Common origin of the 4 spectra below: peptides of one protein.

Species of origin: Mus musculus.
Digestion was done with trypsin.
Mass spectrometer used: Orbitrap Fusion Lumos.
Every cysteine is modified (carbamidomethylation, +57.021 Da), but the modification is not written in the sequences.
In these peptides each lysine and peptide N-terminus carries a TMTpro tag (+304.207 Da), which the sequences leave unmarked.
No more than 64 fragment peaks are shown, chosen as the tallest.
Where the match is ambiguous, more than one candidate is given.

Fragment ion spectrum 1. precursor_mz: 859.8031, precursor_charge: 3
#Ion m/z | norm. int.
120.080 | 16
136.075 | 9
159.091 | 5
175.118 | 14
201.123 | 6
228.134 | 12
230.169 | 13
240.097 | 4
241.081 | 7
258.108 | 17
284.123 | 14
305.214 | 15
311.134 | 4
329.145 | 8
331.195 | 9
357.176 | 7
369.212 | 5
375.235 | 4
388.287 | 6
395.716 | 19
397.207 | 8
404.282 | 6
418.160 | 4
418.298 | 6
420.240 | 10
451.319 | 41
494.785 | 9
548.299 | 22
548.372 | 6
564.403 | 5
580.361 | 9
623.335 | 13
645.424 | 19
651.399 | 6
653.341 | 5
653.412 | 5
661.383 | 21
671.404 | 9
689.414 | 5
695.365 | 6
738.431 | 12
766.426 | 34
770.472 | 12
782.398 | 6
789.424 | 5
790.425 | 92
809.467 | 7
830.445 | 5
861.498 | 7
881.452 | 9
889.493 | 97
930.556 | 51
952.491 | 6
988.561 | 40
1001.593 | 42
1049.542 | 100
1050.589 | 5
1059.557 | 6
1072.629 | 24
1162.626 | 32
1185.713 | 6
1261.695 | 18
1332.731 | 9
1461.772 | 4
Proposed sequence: DQLEVVQEAVLPADIMFSLR
ID confidence: 99%
Lower-ranked matches: none close
Peak annotations:
immonium F: 120.080
y(1): 175.118
int SL: 201.123
int VQ: 228.134
int QE-H2O: 240.097
int QE: 258.108
int PAD: 284.123
tag ion: 305.214
int QEA-H2O: 311.134
int QEA: 329.145
int VQE: 357.176
y(3): 375.235
int LPAD: 397.207
b(1): 420.240
b(2): 548.299
y(5): 653.341
b(3): 661.383
y(6): 766.426
b(4): 790.425
a(5): 861.498
y(7): 881.452
b(5): 889.493
y(8): 952.491
b(6): 988.561
y(9): 1049.542
y(10): 1162.626
y(11): 1261.695
y(12): 1332.731
y(13): 1461.772
Apparently also in the isolation window: SPISVAAAAIYMASQASAEK [z=3] - y(1) 451.319, y(2) 580.361, y(3) 651.399, b(4) 689.414, y(4) 738.431, y(5) 809.467, b(7) 930.556, b(8) 1001.593, b(9) 1072.629, b(10) 1185.713

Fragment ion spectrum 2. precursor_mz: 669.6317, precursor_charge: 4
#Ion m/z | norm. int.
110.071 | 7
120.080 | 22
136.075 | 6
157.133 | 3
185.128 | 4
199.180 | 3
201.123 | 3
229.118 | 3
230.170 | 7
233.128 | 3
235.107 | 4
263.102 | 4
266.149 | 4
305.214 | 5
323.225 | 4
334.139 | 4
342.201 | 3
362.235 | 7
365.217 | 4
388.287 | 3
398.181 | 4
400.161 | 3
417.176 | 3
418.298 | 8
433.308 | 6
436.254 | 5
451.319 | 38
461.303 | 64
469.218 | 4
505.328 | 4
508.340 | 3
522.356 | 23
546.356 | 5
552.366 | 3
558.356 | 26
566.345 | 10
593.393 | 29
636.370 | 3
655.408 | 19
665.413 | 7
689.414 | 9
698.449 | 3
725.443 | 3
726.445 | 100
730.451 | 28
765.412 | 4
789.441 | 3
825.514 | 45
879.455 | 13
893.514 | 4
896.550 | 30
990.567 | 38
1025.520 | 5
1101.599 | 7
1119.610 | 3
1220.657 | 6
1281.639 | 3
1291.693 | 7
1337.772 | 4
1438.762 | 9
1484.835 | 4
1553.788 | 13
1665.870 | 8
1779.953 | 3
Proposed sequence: GVPPAVALLDFATEPYHAAK
ID confidence: 99%
Lower-ranked matches: none close
Peak annotations:
immonium H: 110.071
immonium F: 120.080
immonium Y: 136.075
int AL-CO: 157.133
int AL: 185.128
int LD-CO: 201.123
int LD: 229.118
int DF-CO: 235.107
int DF: 263.102
int PPA: 266.149
tag ion: 305.214
int DFA: 334.139
int LLD: 342.201
b(1): 362.235
int VPPA: 365.217
int PYH: 398.181
a(2): 433.308
int PPAVA: 436.254
y(1): 451.319
b(2): 461.303
int PYHA: 469.218
y(2)-NH3: 505.328
y(2): 522.356
b(3): 558.356
y(3): 593.393
b(4): 655.408
a(5): 698.449
b(5): 726.445
y(4): 730.451
b(6): 825.514
y(5): 893.514
b(7): 896.550
y(6): 990.567
y(7)-H2O: 1101.599
y(7): 1119.610
y(8): 1220.657
y(9): 1291.693
y(10): 1438.762
y(11): 1553.788
y(13): 1779.953

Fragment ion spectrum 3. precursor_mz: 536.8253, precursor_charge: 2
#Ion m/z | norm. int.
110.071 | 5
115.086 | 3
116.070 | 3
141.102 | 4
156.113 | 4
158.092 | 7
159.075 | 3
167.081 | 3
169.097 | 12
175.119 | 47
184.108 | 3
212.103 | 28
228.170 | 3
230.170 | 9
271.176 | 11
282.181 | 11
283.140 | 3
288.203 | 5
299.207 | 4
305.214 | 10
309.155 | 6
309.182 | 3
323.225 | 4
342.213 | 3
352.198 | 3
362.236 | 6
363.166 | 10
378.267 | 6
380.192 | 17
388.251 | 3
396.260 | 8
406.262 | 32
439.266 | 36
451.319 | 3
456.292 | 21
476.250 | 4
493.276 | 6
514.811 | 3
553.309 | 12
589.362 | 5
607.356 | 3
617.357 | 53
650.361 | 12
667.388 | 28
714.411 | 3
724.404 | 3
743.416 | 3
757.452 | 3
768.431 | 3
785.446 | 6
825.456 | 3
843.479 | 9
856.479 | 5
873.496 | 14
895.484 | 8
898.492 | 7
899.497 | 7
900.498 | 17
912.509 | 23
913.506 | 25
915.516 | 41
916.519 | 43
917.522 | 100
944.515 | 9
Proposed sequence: TPNPALR
ID confidence: 98%
Lower-ranked matches: none close
Peak annotations:
y(1)-NH3: 158.092
y(1): 175.119
y(2)-NH3: 271.176
int PAL: 282.181
int NPA: 283.140
y(2): 288.203
tag ion: 305.214
int PNP: 309.155
y(3)-NH3: 342.213
a(1): 378.267
int PNPA: 380.192
b(1): 406.262
y(4)-NH3: 439.266
y(4): 456.292
int PNPAL: 493.276
y(5)-NH3: 553.309
a(3): 589.362
b(3): 617.357
y(6)-NH3: 650.361
y(6): 667.388
b(4): 714.411
a(5): 757.452
b(5): 785.446

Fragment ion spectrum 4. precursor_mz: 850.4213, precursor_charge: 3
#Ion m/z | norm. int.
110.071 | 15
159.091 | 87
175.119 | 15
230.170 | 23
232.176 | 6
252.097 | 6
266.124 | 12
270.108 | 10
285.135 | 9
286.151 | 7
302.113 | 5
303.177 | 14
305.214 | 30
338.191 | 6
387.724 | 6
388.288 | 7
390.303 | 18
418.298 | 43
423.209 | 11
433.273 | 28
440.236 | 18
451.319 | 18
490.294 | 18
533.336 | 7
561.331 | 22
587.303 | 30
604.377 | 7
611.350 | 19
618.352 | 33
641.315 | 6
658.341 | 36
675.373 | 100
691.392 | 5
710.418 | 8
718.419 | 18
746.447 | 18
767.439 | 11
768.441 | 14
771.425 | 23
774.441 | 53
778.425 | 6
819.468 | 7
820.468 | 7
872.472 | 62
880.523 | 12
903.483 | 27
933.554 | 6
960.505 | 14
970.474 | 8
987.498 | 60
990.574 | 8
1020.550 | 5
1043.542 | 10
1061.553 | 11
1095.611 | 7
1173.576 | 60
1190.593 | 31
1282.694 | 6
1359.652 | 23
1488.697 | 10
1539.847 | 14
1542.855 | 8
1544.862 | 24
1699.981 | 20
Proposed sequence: QGAGGVEGTEWWDTLAFHQR
ID confidence: 99%
Lower-ranked matches: none close
Peak annotations:
immonium H: 110.071
immonium W: 159.091
y(1): 175.119
int HQ: 266.124
int FH: 285.135
y(2)-NH3: 286.151
int WD: 302.113
y(2): 303.177
tag ion: 305.214
y(3)-NH3: 423.209
b(1): 433.273
y(3): 440.236
b(2): 490.294
a(3): 533.336
b(3): 561.331
y(4): 587.303
b(4): 618.352
y(5)-NH3: 641.315
y(5): 658.341
b(5): 675.373
a(6): 746.447
y(6): 771.425
b(6): 774.441
y(7): 872.472
b(7): 903.483
b(8): 960.505
y(8)-NH3: 970.474
y(8): 987.498
b(9)-H2O: 1043.542
b(9): 1061.553
y(9): 1173.576
b(10): 1190.593
y(10): 1359.652
y(11): 1488.697

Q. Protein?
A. Chondroitin sulfate proteoglycan 4 (Cspg4, Q8VHY0).